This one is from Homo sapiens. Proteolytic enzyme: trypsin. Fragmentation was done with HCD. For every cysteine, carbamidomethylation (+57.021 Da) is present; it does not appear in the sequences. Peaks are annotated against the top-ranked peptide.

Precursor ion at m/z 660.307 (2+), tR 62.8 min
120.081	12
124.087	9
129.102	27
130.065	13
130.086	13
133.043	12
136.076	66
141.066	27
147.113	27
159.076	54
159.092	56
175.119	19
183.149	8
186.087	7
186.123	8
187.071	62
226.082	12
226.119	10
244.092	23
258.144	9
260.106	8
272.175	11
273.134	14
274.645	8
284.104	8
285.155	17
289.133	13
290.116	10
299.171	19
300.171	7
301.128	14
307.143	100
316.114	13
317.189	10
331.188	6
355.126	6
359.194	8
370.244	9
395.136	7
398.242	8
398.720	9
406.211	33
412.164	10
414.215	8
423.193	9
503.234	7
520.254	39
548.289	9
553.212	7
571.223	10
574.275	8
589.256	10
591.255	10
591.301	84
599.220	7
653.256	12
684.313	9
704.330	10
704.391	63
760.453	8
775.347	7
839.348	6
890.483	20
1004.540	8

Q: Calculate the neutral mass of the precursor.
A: In daltons, 1318.599, from (m/z − 1.00728) × 2.

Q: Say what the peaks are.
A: 147.113 y_1 +K; 307.143 y_2 +C; 406.211 y_3 +V; 520.254 y_4 +N; 187.071 b_2 +GE; 316.114 b_3 +E; 129.102 y_1-H2O; 130.086 y_1-NH3; 289.133 y_2-H2O; 290.116 y_2-NH3; 159.076 a_2; 186.087 int. AN; 226.082 int. EN-H2O; 244.092 int. EN; 260.106 int. VC; 272.175 int. WL-CO; 273.134 int. NW-CO; 285.155 int. ANV; 299.171 int. LAN; 300.171 int. WL; 301.128 int. NW; 398.242 int. LANV; 414.215 int. NWL; 133.043 Imm-C(cam); 159.092 Imm-W

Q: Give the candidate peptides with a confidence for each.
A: GEENWLANVCK
ID confidence: near certain, 99%